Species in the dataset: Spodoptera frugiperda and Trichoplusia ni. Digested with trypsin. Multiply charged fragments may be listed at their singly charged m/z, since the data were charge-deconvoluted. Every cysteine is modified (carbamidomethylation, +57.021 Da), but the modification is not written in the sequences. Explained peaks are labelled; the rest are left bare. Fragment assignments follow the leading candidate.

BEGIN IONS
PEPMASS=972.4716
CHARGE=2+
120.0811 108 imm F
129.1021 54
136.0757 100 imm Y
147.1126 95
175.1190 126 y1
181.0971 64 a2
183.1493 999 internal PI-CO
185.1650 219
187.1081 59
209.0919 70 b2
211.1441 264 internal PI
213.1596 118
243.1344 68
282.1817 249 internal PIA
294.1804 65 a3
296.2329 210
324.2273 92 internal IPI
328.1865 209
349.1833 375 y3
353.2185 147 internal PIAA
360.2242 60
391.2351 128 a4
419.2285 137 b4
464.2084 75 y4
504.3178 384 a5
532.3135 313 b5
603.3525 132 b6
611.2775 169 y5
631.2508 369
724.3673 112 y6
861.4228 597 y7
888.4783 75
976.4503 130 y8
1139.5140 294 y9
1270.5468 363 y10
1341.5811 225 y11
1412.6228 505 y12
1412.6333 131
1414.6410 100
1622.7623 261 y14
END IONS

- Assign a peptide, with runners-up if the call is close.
  1. [Gln->pyro-Glu]-QPIPIAAMYDHLFDSSR (0.99)

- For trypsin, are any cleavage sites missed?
  Missed cleavages: none.

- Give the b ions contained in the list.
  b2, b4, b5 and b6.

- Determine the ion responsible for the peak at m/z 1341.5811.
  The peak at m/z 1341.5811 is y11: the last 11 residues (AMYDHLFDSSR), charge 1+.

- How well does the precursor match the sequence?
  The error is +2.0 ppm relative to the theoretical m/z of 972.4696.